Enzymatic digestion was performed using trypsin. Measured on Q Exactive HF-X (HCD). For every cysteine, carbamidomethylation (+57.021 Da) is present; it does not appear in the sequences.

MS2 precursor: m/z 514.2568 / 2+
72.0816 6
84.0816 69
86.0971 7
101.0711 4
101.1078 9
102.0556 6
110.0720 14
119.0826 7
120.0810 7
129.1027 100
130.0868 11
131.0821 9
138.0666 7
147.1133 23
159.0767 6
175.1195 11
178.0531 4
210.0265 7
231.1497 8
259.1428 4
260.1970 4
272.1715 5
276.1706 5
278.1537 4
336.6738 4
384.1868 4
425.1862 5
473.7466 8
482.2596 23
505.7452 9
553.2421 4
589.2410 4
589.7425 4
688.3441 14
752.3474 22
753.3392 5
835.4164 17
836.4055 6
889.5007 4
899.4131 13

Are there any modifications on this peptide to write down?
Yes. Reportable: oxidation on M6.

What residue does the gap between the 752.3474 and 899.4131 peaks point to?
Here the gap is 147.0657, a match for phenylalanine (F) with its residue mass of 147.0684.

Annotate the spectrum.
147.1133 y1, 278.1537 y2, 425.1862 y3, 553.2421 y4, 752.3474 y6, 899.4131 y7, 276.1706 b2, 129.1027 y1-H2O, 130.0868 y1-NH3, 688.3441 y6-CH4SO, 835.4164 y7-CH4SO, 259.1428 b2-NH3, 101.1078 a1, 482.2596 p-CH4SO^2+, 505.7452 p-NH3^2+, 84.0816 imm. K-NH3, 101.0711 imm. Q, 120.0810 imm. F

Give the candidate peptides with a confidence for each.
KFAQQM[Oxidation]MK
Estimated probability: 95%

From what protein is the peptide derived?
60S ribosomal protein L31 (Esi_0141_0063, D8LF70), residues 41 to 48.

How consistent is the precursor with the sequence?
m/z calculated: 514.2568. Resulting error: 0.0 ppm.